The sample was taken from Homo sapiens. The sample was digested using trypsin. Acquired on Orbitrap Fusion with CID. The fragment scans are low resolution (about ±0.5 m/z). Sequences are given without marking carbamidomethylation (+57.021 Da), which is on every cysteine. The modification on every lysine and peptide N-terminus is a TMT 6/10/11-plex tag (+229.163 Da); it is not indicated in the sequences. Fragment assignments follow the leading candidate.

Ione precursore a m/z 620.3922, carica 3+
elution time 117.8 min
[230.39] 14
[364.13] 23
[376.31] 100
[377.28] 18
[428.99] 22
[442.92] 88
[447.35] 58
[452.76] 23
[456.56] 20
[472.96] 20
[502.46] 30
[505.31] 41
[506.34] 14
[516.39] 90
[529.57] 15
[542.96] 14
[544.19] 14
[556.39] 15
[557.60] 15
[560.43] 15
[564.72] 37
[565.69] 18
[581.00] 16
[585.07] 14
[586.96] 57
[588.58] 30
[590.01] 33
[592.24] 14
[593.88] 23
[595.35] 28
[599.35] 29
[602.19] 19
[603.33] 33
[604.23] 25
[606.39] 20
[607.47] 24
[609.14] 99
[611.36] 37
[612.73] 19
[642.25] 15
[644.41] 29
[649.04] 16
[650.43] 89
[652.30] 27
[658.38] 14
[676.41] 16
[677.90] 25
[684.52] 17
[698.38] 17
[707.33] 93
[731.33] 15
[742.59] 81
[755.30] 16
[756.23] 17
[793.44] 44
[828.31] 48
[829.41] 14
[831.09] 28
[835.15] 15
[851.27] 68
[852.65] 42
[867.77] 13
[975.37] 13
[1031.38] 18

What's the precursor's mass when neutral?
Subtract 1.00728 from the m/z and multiply the result by 3: 1858.155 Da.

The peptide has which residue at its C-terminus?
Lysine [K].

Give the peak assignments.
376.31	y1
505.31	y2
731.33	y4
828.31	y5
975.37	y6
658.38	b2
755.30	b3
442.92	b4^2
1031.38	b5
516.39	b5^2
564.72	b6^2
677.90	b8^2
742.59	b9^2
377.28	y1+i
506.34	y2+i
829.41	y5+i

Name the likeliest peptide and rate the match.
KAPEFPILEK
Reliability: almost certain
Not ruled out: none

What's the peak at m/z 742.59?
The signal at m/z 742.59 corresponds to b9^2, namely the first 9 residues (KAPEFPILE), charge 2+.

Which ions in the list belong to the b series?
b2, b3, b4, b5, b6, b8 and b9.

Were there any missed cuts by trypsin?
Yes, 1; the enzyme did not cut after K1.

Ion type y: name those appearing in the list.
y1, y2, y4, y5 and y6.